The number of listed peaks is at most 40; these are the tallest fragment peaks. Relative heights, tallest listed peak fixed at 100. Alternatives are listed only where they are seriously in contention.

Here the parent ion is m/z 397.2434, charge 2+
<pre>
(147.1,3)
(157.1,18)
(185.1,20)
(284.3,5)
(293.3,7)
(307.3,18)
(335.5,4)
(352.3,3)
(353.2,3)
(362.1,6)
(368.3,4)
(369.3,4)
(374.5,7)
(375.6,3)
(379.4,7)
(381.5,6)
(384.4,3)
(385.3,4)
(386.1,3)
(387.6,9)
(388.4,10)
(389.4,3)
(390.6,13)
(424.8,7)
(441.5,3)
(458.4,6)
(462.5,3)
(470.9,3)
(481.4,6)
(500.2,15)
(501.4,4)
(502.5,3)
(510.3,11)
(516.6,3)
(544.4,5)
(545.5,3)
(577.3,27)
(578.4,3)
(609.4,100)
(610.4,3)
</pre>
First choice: AIVSYLK (0.90)
Modified residues: none; Elemental formula: C38H64N8O10; Calculated monoisotopic mass: 792.4745 Da; Mass error: -2.9 ppm; Intensity explained: 46%; Cleavages seen: 3 of 6; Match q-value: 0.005; Measured neutral mass: 792.472 Da; Residues the ladder does not order: A1-I2, S4-L6
Fragment matches:
mz,ion
147.1,y1
510.3,y4
609.4,y5
185.1,b2
284.3,b3
157.1,a2
388.4,parent-H2O^2+
610.4,y5 M+1

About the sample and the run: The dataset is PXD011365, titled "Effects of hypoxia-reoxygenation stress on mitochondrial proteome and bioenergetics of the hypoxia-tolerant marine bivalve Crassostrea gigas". The biological source of the sample is Magallana gigas. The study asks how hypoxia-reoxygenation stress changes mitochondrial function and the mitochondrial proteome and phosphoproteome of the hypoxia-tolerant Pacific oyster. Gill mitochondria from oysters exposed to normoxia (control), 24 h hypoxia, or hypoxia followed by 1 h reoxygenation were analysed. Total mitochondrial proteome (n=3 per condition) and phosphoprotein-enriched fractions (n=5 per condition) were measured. Sample details: material: gill mitochondria; extract: phosphoprotein-enriched mitochondrial proteins. Proteolysis was carried out with trypsin. MS2 resolution: low (0.5 m/z tolerance).